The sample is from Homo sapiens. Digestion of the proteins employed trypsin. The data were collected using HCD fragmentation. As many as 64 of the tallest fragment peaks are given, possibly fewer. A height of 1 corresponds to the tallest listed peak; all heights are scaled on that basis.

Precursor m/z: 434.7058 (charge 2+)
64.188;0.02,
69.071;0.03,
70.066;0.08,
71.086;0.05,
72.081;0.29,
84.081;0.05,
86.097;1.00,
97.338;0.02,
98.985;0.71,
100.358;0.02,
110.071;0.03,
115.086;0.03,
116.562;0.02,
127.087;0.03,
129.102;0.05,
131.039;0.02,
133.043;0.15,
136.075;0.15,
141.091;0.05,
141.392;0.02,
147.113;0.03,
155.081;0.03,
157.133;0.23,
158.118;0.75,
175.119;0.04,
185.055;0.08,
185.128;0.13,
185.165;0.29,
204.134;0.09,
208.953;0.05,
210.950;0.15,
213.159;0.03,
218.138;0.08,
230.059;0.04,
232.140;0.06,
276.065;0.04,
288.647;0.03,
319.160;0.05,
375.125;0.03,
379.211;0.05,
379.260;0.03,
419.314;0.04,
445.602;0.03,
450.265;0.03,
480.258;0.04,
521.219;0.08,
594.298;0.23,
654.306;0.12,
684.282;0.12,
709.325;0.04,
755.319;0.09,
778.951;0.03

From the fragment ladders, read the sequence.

Taking the precursor at m/z 434.7058 with its charge of 2+, we get a neutral mass of 867.397 Da.

y ions read from the C-terminal end; the starting point is water plus a proton (19.018):
y1 147.113: +128.095 = K
y2 204.134: +57.021 = G
y3 319.160: +115.026 = D
y5 521.219: +202.059 = a gap consistent with A + M, or D + S
y6 684.282: +163.063 = Y
y7 755.319: +71.037 = A
Gap between the last y ion and the whole peptide (MH+): 113.09 = L/I

Combined: LAY[202.059 Da]DGK. These steps give only the mass of each gap. Leu and Ile weigh the same, so both are written L.

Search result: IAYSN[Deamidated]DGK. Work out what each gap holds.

202.059 = SN[Deamidated] (calculated 202.059)
The peptide's calculated mass is 867.397 Da.

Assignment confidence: confident
Interpreted peaks:
Imm-K-NH3 84.081
Imm-L/I 86.097
y1-H2O 129.102
Imm-Y 136.075
y1 147.113
a2 157.133
b2 185.128
y2 204.134
y3 319.160
y5 521.219
y6 684.282
y7 755.319